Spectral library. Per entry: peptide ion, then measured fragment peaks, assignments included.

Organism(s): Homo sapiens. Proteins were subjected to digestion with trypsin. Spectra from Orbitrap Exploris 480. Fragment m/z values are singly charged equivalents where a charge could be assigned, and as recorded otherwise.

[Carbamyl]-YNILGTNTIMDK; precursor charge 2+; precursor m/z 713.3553
m/z 169.098 I 5
m/z 173.130 I 3
m/z 179.082 I 20 a1
m/z 199.182 I 2
m/z 200.140 I 8 int. NI-CO
m/z 207.077 I 27 b1
m/z 215.104 I 3
m/z 226.120 I 4
m/z 228.135 I 4 int. NI
m/z 262.141 I 12 y2
m/z 278.115 I 33
m/z 286.141 I 5
m/z 304.093 I 4 b2-NH3
m/z 321.121 I 92 b2
m/z 346.180 I 3 int. TIM
m/z 356.159 I 3
m/z 374.171 I 5 int. GTNT
m/z 389.181 I 8
m/z 391.199 I 6
m/z 393.182 I 15 y3
m/z 406.210 I 21 a3
m/z 416.223 I 2
m/z 434.205 I 45 b3
m/z 459.264 I 4
m/z 462.260 I 6
m/z 469.241 I 7
m/z 472.252 I 3
m/z 487.254 I 4
m/z 506.268 I 5 y4
m/z 547.291 I 6 b4
m/z 575.346 I 4
m/z 582.326 I 5
m/z 585.336 I 2
m/z 607.318 I 5 y5
m/z 619.265 I 2
m/z 642.363 I 2
m/z 646.834 I 10
m/z 668.377 I 9
m/z 674.408 I 3
m/z 686.385 I 12
m/z 721.355 I 8 y6
m/z 789.438 I 7
m/z 805.424 I 3
m/z 821.458 I 9
m/z 822.407 I 11 y7
m/z 831.433 I 4
m/z 846.421 I 4
m/z 849.451 I 29
m/z 861.411 I 14 y8-H2O
m/z 879.428 I 100 y8
m/z 896.426 I 4
m/z 902.440 I 2 b8-H2O
m/z 920.479 I 9
m/z 974.499 I 11 y9-H2O
m/z 992.513 I 98 y9
m/z 1027.462 I 6
m/z 1067.548 I 3
m/z 1074.566 I 6
m/z 1105.600 I 16 y10
m/z 1124.572 I 12
m/z 1195.609 I 9
m/z 1219.643 I 11 y11
m/z 1229.588 I 2
m/z 1292.652 I 7
ID confidence: fairly confident

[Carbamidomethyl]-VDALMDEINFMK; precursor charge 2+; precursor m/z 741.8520
m/z 175.120 I 10
m/z 178.054 I 7
m/z 184.109 I 8
m/z 185.166 I 5
m/z 197.093 I 21
m/z 200.140 I 8
m/z 213.161 I 5
m/z 215.104 I 11
m/z 227.104 I 5
m/z 231.115 I 6
m/z 244.130 I 22 a2
m/z 248.140 I 7
m/z 251.103 I 11
m/z 268.132 I 16
m/z 272.125 I 91 b2
m/z 276.135 I 7
m/z 278.155 I 7 y2
m/z 279.097 I 5
m/z 294.185 I 6
m/z 298.142 I 9
m/z 300.156 I 6 int. DAL
m/z 343.163 I 100 b3
m/z 410.243 I 6
m/z 425.223 I 10 y3
m/z 435.205 I 8
m/z 456.246 I 22 b4
m/z 463.200 I 9
m/z 477.243 I 6
m/z 504.270 I 5
m/z 539.267 I 22 y4
m/z 576.288 I 7
m/z 617.370 I 8
m/z 634.320 I 5
m/z 641.301 I 11
m/z 652.354 I 12 y5
m/z 709.329 I 9
m/z 737.393 I 8
m/z 781.395 I 17 y6
m/z 797.485 I 12
m/z 874.425 I 5
m/z 887.368 I 15
m/z 896.423 I 51 y7
m/z 902.419 I 6
m/z 906.459 I 6
m/z 926.520 I 8
m/z 935.478 I 5
m/z 936.476 I 15
m/z 977.504 I 6
m/z 1000.470 I 7
m/z 1018.594 I 7
m/z 1027.464 I 96 y8
m/z 1057.476 I 18
m/z 1076.565 I 6
m/z 1099.543 I 10
m/z 1128.521 I 11
m/z 1140.549 I 56 y9
m/z 1196.594 I 69
m/z 1211.586 I 73 y10
m/z 1215.551 I 16
m/z 1316.605 I 11
m/z 1326.614 I 61 y11
m/z 1417.642 I 11
m/z 1530.724 I 12
m/z 1630.801 I 5
ID confidence: fairly confident